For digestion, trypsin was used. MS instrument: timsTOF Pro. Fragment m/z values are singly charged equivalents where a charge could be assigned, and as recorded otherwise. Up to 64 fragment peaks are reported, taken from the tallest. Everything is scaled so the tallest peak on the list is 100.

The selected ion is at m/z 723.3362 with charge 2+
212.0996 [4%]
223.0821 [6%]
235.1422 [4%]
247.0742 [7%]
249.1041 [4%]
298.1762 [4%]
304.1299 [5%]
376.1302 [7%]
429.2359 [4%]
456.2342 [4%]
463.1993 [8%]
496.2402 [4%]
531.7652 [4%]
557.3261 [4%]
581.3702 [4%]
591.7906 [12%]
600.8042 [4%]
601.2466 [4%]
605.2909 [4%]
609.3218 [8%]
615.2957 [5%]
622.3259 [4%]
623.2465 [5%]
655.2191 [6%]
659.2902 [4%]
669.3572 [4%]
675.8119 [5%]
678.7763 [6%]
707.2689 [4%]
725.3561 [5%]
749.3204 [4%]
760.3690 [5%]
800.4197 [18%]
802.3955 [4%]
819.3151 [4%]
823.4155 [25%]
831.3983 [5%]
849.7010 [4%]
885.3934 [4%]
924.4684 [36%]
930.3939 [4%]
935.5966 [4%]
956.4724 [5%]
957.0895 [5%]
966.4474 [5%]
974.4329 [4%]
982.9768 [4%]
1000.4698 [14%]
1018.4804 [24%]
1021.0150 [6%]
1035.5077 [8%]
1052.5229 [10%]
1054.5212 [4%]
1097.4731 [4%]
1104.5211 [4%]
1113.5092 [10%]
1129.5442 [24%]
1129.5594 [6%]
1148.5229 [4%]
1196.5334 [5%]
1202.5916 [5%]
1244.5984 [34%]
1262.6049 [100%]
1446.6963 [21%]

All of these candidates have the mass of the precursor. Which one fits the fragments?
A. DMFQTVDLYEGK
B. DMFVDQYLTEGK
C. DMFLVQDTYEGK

A

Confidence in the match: firm
Peak annotations:
* 496.2402 = y4
* 609.3218 = y5
* 823.4155 = y7
* 924.4684 = y8
* 1052.5229 = y9
* 247.0742 = b2
* 623.2465 = b5
* 1035.5077 = y9-NH3
* 591.7906 = y10-NH3++
* 376.1302 = b3-H2O
* 429.2359 = internal TVDL